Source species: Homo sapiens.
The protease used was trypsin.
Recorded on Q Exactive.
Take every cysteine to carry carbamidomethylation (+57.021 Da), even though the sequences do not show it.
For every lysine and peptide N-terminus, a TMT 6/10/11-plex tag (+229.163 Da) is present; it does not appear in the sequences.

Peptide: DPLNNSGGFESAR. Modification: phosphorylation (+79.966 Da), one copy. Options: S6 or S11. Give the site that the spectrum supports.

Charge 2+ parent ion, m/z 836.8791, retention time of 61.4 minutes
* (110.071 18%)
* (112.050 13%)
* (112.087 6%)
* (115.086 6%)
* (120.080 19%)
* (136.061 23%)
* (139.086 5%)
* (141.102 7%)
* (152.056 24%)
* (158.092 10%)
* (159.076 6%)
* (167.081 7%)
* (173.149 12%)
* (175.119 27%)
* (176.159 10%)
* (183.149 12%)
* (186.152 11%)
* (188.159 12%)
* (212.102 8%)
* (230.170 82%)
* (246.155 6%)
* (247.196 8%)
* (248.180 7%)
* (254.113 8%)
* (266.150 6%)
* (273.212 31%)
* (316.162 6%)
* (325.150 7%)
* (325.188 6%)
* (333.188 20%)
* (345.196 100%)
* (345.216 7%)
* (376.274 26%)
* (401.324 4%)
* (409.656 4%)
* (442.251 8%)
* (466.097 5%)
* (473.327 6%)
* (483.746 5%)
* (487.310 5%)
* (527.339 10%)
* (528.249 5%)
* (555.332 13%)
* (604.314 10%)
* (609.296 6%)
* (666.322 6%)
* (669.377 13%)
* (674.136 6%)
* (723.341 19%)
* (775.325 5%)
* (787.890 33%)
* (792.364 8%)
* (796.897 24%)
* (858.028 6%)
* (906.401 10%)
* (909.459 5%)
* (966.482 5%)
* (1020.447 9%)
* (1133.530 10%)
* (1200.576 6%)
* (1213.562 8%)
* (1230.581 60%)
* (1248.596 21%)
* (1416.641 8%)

With the modification on S6 there is a fit to y3 at 333.188, y5 at 609.296 and y7 at 723.341; with it on S11 there is not. With the modification at S6, the peptide reads DPLNNS[+79.9663]GGFESAR.

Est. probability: 99%
Peak assignments: {"112.087": "immonium R-NH3", "120.080": "immonium F", "158.092": "y1-NH3", "159.076": "internal SA", "175.119": "y1", "230.170": "cleaved tag", "246.155": "y2", "316.162": "y3-NH3", "325.150": "y6-NH3++", "325.188": "internal PLN", "333.188": "y3", "345.196": "b1", "442.251": "b2", "527.339": "a3", "555.332": "b3", "609.296": "y5", "666.322": "y6", "669.377": "b4", "723.341": "y7", "787.890": "precursor-H3PO4++", "792.364": "y8-H3PO4", "906.401": "y9-H3PO4", "909.459": "b7-H3PO4", "966.482": "b8-H3PO4", "1020.447": "y10-H3PO4", "1133.530": "y11-H3PO4", "1230.581": "y12-H3PO4"}